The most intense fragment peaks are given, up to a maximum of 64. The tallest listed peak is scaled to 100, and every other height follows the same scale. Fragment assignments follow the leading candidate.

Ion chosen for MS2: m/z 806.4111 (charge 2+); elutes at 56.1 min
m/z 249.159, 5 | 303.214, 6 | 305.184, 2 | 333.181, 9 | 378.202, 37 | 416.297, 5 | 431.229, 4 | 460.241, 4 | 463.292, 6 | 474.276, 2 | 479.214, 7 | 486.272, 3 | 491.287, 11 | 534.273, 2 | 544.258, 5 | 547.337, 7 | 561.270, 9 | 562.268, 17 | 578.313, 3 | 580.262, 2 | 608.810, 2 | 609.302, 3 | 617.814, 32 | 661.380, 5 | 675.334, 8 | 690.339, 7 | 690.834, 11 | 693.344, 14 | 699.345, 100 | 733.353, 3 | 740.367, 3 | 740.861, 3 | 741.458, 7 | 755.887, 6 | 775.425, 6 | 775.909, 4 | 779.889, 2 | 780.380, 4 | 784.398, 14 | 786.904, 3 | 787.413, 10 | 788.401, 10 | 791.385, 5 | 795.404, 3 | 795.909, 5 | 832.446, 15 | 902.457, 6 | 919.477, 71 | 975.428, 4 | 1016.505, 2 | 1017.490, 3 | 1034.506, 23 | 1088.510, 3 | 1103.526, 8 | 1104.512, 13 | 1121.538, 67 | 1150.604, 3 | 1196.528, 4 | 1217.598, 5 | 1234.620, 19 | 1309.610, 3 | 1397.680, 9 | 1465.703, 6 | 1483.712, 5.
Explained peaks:
303.214  y2
378.202  b3
416.297  y3
460.241  y8^2
463.292  a4
479.214  int. YISD
491.287  b4
547.337  y4
561.270  y10^2
578.313  b5
608.810  y11-18^2
609.302  y11-17^2
617.814  y11^2
661.380  y5
675.334  b6-18
690.339  y12-18^2
690.834  y12-17^2
693.344  b6
699.345  y12^2
733.353  b13^2
755.887  y13^2
775.425  y6
780.380  b7
832.446  y7
902.457  y8-17
919.477  y8
1016.505  y9-18
1034.506  y9
1103.526  y10-18
1104.512  y10-17
1121.538  y10
1196.528  b11
1217.598  y11-17
1234.620  y11
1309.610  b12
1397.680  y12
1465.703  b13
Best hit: TLYISDSGNNMIRK - 99%
PTMs: none | Theoretical neutral mass: 1610.8086 Da | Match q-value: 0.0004 | Observed mass: 1610.808 Da | Order not fixed by the main ion series: none

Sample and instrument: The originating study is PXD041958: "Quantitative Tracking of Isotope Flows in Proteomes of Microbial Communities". The sample: organism: acid mine drainage microbial community; material: biofilm; time: time point 0; setting: laboratory bioreactor, 40 °C, aerobic. Proteins were proteolysed with trypsin. Acquisition: CID on LTQ Orbitrap Velos.